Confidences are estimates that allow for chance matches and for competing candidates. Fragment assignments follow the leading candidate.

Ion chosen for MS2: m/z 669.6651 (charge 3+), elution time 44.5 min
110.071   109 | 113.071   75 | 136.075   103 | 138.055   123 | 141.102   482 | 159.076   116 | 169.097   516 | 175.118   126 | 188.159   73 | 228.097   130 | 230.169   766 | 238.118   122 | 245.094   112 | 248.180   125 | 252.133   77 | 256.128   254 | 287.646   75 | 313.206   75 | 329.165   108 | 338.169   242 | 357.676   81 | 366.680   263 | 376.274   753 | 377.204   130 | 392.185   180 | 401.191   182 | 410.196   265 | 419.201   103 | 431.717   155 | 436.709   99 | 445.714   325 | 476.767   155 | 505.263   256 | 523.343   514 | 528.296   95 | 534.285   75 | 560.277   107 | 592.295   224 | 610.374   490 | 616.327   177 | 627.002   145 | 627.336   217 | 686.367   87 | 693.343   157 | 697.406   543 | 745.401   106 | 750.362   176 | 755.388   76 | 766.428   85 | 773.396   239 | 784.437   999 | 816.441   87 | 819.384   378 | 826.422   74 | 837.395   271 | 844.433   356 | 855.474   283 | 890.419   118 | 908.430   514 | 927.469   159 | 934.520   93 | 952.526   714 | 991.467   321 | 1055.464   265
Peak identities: 376.274 y1+ +K(tmt) | 523.343 y2+ +F | 610.374 y3+ +S | 697.406 y4+ +S | 784.437 y5+ +S | 855.474 y6+ +A | 952.526 y7+ +P | 476.767 y7++ | 377.204 b1+ +(tmt)-M(ox) | 505.263 b2+ +Q | 592.295 b3+ +S | 693.343 b4+ +T | 750.362 b5+ +G | 837.395 b6+ +S | 908.430 b7+ +A | 1055.464 b8+ +M(ox) | 766.428 y5-H2O+ | 934.520 y7-H2O+ | 528.296 b3-CH4SO+ | 686.367 b5-CH4SO+ | 773.396 b6-CH4SO+ | 819.384 b6-H2O+ | 844.433 b7-CH4SO+ | 890.419 b7-H2O+ | 991.467 b8-CH4SO+ | 141.102 int(PA-CO) | 159.076 int(TG) | 169.097 int(PA) | 238.118 int(PAS-H2O) | 245.094 int(M(ox)P) | 256.128 int(PAS) | 230.169 whole tag
Top candidate: (tmt)-M(ox)QSTGSAM(ox)PASSSFK(tmt) 0.99
Molecular formula: C78[13C]8H141N19[15N]2O29S2
Theoretical neutral mass: 2005.9855 Da
Precursor error: -6.0 ppm
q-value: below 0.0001
Protein match: Centrosomal protein of 170 kDa (Cep170, Q6A065)
Location: 1258-1272
Species: Mus musculus
Neutral mass: 2005.973 Da
Order not shown by the fragments: none

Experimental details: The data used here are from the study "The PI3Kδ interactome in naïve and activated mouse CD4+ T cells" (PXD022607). Organism(s): Mus musculus. The sample: material: CD4+ T cell blasts; extract: streptavidin affinity purification; mixed: p110δ-AviTag vs control pull-down, unstimulated vs TCR-stimulated. Enzyme: trypsin. Fragmentation was carried out by HCD, with Q Exactive Plus as the instrument.